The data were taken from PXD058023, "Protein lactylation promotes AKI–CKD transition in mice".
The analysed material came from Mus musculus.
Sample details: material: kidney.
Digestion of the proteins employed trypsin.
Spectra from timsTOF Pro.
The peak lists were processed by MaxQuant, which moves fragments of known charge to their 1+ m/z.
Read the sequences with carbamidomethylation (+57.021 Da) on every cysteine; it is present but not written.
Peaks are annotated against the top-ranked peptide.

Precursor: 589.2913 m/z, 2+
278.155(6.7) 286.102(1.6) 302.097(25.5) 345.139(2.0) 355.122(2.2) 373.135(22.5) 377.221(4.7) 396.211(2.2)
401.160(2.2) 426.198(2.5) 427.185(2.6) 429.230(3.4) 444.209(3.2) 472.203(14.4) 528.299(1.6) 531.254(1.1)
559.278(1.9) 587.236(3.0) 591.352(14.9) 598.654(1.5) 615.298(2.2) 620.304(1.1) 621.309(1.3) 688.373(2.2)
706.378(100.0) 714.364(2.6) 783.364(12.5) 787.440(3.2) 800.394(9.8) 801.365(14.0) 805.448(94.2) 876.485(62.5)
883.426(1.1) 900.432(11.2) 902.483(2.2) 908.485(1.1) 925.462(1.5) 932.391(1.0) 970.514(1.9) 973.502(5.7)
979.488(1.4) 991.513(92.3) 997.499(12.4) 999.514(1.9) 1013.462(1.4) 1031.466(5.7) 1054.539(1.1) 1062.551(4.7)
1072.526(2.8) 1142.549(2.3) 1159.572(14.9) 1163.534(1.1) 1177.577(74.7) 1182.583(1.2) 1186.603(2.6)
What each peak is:
ion	m/z
y2	278.155
y3	377.221
y4	591.352
y5	706.378
y6	805.448
y7	876.485
y8	991.513
y9	1062.551
b3	302.097
b4	373.135
b5	472.203
b6	587.236
b7	801.365
b8	900.432
b9	1031.466
y5-H2O	688.373
y6-H2O	787.440
y8-H2O	973.502
b4-H2O	355.122
b9-H2O	1013.462
a4	345.139
a5	444.209
parent	1177.577
VDK[+86.0368]V internal	528.299
Best candidate: DADAVDK[+86.0368]VMK (high, 90%)
Mods: hydroxyisobutyrylation on K7
Error: -1.4 ppm
Bonds covered: 9 of 9
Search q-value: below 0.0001
From protein: Protein S100-A1 (S100a1, P56565)
Position in protein: 51-60
Measured neutral mass: 1176.568 Da